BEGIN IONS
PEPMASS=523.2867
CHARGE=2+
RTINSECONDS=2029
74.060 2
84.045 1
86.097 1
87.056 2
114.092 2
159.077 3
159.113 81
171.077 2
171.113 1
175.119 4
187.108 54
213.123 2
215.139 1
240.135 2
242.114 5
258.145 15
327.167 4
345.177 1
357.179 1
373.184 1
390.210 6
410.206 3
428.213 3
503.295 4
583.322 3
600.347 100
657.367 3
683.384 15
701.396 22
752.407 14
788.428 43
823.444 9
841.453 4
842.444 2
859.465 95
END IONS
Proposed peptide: SVASTPISQR
Assignment confidence: 99%
Modified residues: none; Calculated monoisotopic mass: 1044.5564 Da; Mass error: +2.4 ppm; Intensity explained: 92%; Bond coverage: 7 of 9; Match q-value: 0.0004; Taxon: Homo sapiens; Order not shown by the fragments: S1-V2, S8-Q9
Ion assignments:
175.119 → y1
390.210 → y3
503.295 → y4
600.347 → y5
701.396 → y6
788.428 → y7
859.465 → y8
187.108 → b2
258.145 → b3
345.177 → b4
373.184 → y3-17
583.322 → y5-17
683.384 → y6-18
841.453 → y8-18
842.444 → y8-17
240.135 → b3-18
327.167 → b4-18
428.213 → b5-18
159.113 → a2
159.077 → internal AS
171.113 → internal VA
357.179 → internal ASTP
74.060 → imm T
84.045 → imm Q-17
86.097 → imm L/I

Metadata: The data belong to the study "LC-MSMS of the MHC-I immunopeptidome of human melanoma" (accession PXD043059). In terms of species, the sample is from Homo sapiens. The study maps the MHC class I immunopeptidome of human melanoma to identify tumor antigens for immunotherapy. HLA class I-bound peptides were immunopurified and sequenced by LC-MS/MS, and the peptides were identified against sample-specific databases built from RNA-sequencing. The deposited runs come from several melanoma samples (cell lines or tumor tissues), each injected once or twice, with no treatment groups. Recorded for this sample: extract: MHC class I immunoprecipitated peptides. The peptides were measured without protease digestion. Run on orbitrap.